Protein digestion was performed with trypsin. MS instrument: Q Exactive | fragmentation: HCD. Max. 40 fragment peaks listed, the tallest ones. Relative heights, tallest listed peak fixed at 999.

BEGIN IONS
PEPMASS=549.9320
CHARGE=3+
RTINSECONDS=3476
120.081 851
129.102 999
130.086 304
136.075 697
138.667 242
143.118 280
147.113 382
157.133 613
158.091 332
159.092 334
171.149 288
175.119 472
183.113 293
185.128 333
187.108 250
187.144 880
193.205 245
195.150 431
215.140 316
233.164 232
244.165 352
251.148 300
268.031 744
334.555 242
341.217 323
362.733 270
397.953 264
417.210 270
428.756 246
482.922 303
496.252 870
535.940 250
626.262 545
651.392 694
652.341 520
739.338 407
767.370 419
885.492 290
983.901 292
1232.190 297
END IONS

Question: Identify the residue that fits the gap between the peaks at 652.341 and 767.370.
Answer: gap=115.029; residue=aspartate (D); residue mass=115.027

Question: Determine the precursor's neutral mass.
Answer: 1646.774 Da [(m/z − 1.00728) × 3].

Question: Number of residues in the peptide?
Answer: Its length is 15 residues.

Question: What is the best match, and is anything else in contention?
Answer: HLMDELAADGVSAYR (0.99)

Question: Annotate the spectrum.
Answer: 136.075 immonium Y, 158.091 y(1)-NH3+, 175.119 y(1)+, 251.148 b(2)+, 496.252 y(4)+, 626.262 b(5)+, 652.341 y(6)+, 739.338 b(6)+, 767.370 y(7)+

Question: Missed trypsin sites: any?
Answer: The peptide contains none.